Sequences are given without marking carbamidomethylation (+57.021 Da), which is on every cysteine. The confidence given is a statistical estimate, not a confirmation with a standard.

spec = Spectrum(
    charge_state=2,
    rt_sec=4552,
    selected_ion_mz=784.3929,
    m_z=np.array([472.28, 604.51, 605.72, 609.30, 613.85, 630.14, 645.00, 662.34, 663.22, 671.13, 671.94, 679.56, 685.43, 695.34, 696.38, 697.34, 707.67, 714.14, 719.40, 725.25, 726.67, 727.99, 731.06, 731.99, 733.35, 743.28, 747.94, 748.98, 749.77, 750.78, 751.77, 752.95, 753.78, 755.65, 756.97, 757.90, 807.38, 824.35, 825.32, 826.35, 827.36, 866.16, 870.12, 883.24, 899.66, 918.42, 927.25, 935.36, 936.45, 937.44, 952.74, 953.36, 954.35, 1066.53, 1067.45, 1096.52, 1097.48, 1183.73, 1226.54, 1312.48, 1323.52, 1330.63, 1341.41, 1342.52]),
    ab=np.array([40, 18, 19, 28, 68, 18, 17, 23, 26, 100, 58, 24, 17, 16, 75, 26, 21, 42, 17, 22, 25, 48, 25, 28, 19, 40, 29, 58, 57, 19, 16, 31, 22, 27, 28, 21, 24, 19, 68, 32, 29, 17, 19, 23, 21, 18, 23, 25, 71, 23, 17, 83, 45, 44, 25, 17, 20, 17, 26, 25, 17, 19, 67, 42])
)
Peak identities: 472.28 [y4]; 609.30 [y5]; 613.85 [y10^2+]; 671.13 [y11^2+]; 696.38 [y6]; 697.34 [y6 M+1]; 725.25 [b6-H2O]; 727.99 [y12^2+]; 743.28 [b6]; 807.38 [y7-H2O]; 825.32 [y7]; 826.35 [y7 M+1]; 935.36 [y8-H2O]; 953.36 [y8]; 954.35 [y8 M+1]; 1066.53 [y9]; 1067.45 [y9 M+1]; 1096.52 [b9]; 1226.54 [y10]; 1312.48 [b11-H2O]; 1323.52 [y11-H2O]; 1330.63 [b11]; 1341.41 [y11]; 1342.52 [y11 M+1]
Best hit: LLDCLQESHSFSK[Label:2H(4)]
Estimated confidence: very strong, 99%
Modifications: a SILAC label on K13; Elemental formula: C67H102[2H]4N18O23S; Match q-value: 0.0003; Residues whose order the peaks leave open: S10-F11, S12-K13

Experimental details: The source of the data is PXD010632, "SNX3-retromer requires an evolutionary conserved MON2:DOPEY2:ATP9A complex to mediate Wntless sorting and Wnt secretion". The biological source of the sample is Homo sapiens. Sample conditions: strain: RPE-1; material: cell lysate; extract: GFP nanotrap immunoprecipitation; silac channels: GFP (light), GFP-SNX3 (medium), GFP-SNX12 (heavy). Proteolysis: trypsin. Spectra were acquired by CID fragmentation; the instrument was LTQ Orbitrap Velos. Fragment tolerance: 0.5 m/z.